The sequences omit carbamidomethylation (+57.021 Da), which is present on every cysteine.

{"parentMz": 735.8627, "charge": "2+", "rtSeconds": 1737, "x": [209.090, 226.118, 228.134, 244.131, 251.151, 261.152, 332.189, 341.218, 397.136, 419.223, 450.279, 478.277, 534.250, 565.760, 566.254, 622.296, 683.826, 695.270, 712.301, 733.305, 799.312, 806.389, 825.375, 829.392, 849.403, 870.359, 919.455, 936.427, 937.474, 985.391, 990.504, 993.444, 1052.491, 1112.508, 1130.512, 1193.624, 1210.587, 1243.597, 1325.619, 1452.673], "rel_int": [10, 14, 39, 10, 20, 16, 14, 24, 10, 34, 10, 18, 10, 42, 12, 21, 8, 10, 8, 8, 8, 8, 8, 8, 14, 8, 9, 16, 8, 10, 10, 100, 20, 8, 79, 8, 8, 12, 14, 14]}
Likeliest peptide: NIIHGSDSLDSANK
P(correct): 99%
Mods: none
Molecular formula: C60H99N19O24
Backbone bonds with an ion: 9 of 13
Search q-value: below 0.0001
Protein match: Nucleoside diphosphate kinase (ndkb, A0A8C7SMA2)
Location: 115-128
Species: Oncorhynchus mykiss
Neutral mass: 1469.711 Da
Matched peaks:
* 261.152 = y2
* 332.189 = y3
* 419.223 = y4
* 534.250 = y5
* 849.403 = y8
* 936.427 = y9
* 993.444 = y10
* 1130.512 = y11
* 565.760 = y11(2+)
* 1243.597 = y12
* 622.296 = y12(2+)
* 228.134 = b2
* 341.218 = b3
* 478.277 = b4
* 937.474 = b9
* 1052.491 = b10
* 1210.587 = b12
* 244.131 = y2-17
* 1112.508 = y11-18
* 806.389 = b8-18
* 919.455 = b9-18
* 450.279 = a4
* 251.151 = internal-IH

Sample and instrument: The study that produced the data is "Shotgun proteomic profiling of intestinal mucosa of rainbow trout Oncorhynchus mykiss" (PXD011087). This one is from Oncorhynchus mykiss. Recorded for this sample: material: posterior intestinal mucosa; treatment: Yersinia ruckeri biotype 1 (CSF007-82) bath exposure; time: 3 days post exposure; extract: FASP tryptic digest. Digestion: trypsin. The peptides were measured on TripleTOF 5600.